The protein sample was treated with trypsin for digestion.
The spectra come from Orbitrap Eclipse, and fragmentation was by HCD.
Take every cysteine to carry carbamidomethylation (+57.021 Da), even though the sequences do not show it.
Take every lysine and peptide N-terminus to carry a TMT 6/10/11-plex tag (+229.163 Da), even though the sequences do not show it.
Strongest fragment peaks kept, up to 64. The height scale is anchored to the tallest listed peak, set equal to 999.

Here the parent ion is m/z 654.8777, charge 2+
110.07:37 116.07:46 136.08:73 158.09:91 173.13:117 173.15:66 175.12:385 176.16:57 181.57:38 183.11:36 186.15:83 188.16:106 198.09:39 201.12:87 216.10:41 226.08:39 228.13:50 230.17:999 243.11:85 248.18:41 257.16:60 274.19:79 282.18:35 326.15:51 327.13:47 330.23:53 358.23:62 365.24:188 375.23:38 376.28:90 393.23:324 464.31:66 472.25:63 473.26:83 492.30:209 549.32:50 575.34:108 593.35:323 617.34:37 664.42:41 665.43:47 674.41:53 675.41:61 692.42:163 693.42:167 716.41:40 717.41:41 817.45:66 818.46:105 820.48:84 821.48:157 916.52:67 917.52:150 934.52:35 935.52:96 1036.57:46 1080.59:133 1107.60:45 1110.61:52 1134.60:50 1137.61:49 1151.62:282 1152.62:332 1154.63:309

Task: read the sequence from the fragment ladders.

For precursor m/z 654.8777 and charge 2+: neutral mass 1307.741 Da.

y ladder from the C-terminus, baseline water + proton = 19.018:
y1 175.12: +156.10 = R
y2 274.19: +99.07 = V
y3 375.23: +101.04 = T
y5 617.34: +242.11 = a gap that fits E + L/I, or N + Q (order open)
y6 716.41: +99.07 = V
y7 817.45: +101.04 = T
y8 916.52: +99.07 = V
What is left from the last y ion to MH+: 392.23 = Y with the terminal +229.16

b ladder (N-terminus first), start = proton (1.007):
b1 393.23: +392.22 = Y with the terminal +229.16
b2 492.30: +99.07 = V
b3 593.35: +101.05 = T
b4 692.42: +99.07 = V
b5 820.48: +128.06 = Q
b6 934.52: +114.04 = N
Remaining mass between the last b ion and MH+ - H2O: 356.22 = residues left unassigned

Match: YVTVQNTVR, calculated mass 1307.740 Da.

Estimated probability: 0.99
Peak identities:
136.08: imm Y
158.09: y1-NH3
175.12: y1
230.17: cleaved tag
257.16: y2-NH3
274.19: y2
365.24: a1
375.23: y3
393.23: b1
464.31: a2
472.25: y4-NH3
492.30: b2
575.34: b3-H2O
593.35: b3
617.34: y5
664.42: a4
674.41: b4-H2O
692.42: b4
716.41: y6
817.45: y7
820.48: b5
916.52: y8
934.52: b6